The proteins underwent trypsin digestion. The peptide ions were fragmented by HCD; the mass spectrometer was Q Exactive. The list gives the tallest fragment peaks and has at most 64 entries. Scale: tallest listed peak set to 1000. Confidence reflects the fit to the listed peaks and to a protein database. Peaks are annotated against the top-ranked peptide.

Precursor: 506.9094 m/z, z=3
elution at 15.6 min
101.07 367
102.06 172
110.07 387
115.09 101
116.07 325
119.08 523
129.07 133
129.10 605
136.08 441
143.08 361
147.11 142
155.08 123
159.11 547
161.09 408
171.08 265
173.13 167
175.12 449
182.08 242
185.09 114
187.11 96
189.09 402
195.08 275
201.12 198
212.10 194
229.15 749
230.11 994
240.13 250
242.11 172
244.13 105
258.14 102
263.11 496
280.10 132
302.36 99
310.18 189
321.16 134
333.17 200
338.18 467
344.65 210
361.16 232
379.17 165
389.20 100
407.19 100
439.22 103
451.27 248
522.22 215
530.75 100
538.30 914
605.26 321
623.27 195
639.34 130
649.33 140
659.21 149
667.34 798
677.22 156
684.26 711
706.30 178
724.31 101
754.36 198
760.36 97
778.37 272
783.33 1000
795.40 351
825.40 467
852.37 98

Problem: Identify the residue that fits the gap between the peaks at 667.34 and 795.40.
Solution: The match is glutamine (Q): gap 128.06, residue mass 128.06.

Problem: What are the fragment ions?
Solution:
| m/z | ion |
|---|---|
| 175.12 | y1 |
| 338.18 | y2 |
| 451.27 | y3 |
| 538.30 | y4 |
| 667.34 | y5 |
| 795.40 | y6 |
| 244.13 | b2 |
| 407.19 | b3 |
| 522.22 | b4 |
| 623.27 | b5 |
| 724.31 | b6 |
| 852.37 | b7 |
| 321.16 | y2-17 |
| 649.33 | y5-18 |
| 778.37 | y6-17 |
| 389.20 | y6-18^2 |
| 605.26 | b5-18 |
| 706.30 | b6-18 |
| 101.07 | immonium Q |
| 102.06 | immonium E |
| 136.08 | immonium Y |

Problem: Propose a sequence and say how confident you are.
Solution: KDYDTTQESLYR
Conf.: firm